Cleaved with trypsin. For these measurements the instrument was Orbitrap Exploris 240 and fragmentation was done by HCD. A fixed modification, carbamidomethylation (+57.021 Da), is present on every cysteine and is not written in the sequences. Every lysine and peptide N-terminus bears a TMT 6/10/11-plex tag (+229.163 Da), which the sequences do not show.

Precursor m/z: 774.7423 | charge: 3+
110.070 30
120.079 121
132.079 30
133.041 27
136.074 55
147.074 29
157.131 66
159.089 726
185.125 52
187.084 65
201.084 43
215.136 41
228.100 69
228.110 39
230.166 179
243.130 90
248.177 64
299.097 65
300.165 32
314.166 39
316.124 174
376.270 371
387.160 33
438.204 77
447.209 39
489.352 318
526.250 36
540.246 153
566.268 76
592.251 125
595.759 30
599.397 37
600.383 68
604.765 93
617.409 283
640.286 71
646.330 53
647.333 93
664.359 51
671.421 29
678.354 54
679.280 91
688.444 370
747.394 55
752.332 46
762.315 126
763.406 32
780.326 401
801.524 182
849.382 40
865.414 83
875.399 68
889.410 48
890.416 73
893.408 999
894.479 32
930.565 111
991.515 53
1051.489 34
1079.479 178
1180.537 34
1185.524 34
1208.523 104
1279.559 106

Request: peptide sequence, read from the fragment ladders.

Neutral precursor mass: 2321.205 Da, from m/z 774.7423 at charge 3+.

y ladder, starting at 19.018 for water plus a proton, read from the C-terminus:
y1 376.270: +357.252 = K(+229.16)
y2 489.352: +113.082 = L/I
y3 617.409: +128.057 = Q
y4 688.444: +71.035 = A
y5 801.524: +113.080 = L/I
y6 930.565: +129.041 = E
Mass difference, last y ion to MH+: 1391.65 = an unassigned stretch

b fragments, read from the N-terminus, starting with one proton (1.007):
b(n) 592.251: +591.244 = an unassigned stretch
b(n) 679.280: +87.029 = S
b(n) 780.326: +101.046 = T
b(n) 893.408: +113.082 = L/I
b(n) 1079.479: +186.071 = W
b(n) 1208.523: +129.044 = E
b(n) 1279.559: +71.036 = A

b 1279.559 plus y 930.565 differs from the neutral mass plus two protons by 113.10 = L/I

Reading, N- to C-terminus: <gap 591.244>STLWEALELAQLK (unresolved stretches are given as masses). Each L may be isoleucine.

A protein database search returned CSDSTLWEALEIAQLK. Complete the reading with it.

(+229.16)-C(+57.02)SD weighs 591.253, for the gap of 591.244.
Whole peptide: calculated 2321.234 Da, measured 2321.205.

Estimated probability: 99%
Labelled peaks: immonium C(cam) 133.041, AL-CO internal 157.131, immonium W 159.089, AL internal 185.125, EA internal 201.084, TL internal 215.136, whole tag 230.166, LE internal 243.130, LW internal 300.165, EAL internal 314.166, WE internal 316.124, y1+ 376.270, WEA internal 387.160, y2+ 489.352, b3+ 592.251, y3-H2O+ 599.397, y3-NH3+ 600.383, y3+ 617.409, y4-NH3+ 671.421, b4+ 679.280, y4+ 688.444, a5+ 752.332, b5-H2O+ 762.315, b5+ 780.326, y5+ 801.524, a6+ 865.414, b6-H2O+ 875.399, b6+ 893.408, y6+ 930.565, a7+ 1051.489, b7+ 1079.479, a8+ 1180.537, b8+ 1208.523, b9+ 1279.559